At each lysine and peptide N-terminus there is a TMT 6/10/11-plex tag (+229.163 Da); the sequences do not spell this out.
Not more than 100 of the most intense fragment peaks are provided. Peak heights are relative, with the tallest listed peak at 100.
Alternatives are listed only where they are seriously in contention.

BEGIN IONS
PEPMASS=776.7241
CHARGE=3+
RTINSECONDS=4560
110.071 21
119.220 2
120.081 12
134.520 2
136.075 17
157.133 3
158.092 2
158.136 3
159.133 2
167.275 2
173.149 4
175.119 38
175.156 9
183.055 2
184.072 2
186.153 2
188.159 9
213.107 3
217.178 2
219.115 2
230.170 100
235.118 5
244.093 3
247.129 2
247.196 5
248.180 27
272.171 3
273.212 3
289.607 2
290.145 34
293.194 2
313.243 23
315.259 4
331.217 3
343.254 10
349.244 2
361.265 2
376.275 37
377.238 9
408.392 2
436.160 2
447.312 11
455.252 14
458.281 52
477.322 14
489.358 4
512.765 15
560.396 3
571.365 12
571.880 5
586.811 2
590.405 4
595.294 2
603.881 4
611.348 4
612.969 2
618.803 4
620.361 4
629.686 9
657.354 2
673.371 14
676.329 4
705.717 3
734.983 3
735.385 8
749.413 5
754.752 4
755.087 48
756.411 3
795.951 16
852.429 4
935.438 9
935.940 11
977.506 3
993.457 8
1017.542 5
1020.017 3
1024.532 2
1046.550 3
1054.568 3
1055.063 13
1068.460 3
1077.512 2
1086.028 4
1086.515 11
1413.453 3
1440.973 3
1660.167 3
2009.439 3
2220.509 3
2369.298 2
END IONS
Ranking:
#1 LN(+0.98)LYNEN(+0.98)PDDFKDDR (60%)
#2 LN(+0.98)LYNENPDDFKDDR isolated at M+1 (30%)
#3 LN(+0.98)LYN(+0.98)ENPDDFKDDR (10%)
Source protein: Eukaryotic translation initiation factor 3 subunit C (PF3D7_1206200, Q8I5Y3); Taxon: Plasmodium falciparum
Marked peaks, taking the likeliest candidate: y1 = 175.119, y2 = 290.145, y5++ = 455.252, y6 = 1024.532, y6++ = 512.765, y8++ = 618.803, y9++ = 676.329, y13++ = 935.940, y14++ = 993.457, b1 = 343.254, b2 = 458.281, b3 = 571.365, b6 = 977.506, b13++ = 1020.017, b14++ = 1077.512, y1-NH3 = 158.092, a1 = 315.259, internal DFK = 620.361, internal DDFK = 735.385, imm(F) = 120.081, imm(Y) = 136.075, tag ion = 230.170

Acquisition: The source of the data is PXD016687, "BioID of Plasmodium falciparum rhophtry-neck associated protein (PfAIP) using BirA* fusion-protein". Organism: Plasmodium falciparum. Recorded for this sample: material: schizont-infected erythrocytes; genotype: PfAIP-2xFKBP-GFP with mCherry-FRB-BirA* ligase; extract: streptavidin enrichment of biotinylated proteins; method: TMT labelling, nanoLC-MS/MS Q Exactive Plus, positive DDA; mixed samples: rapalog-treated and untreated. Protein digestion was performed with trypsin.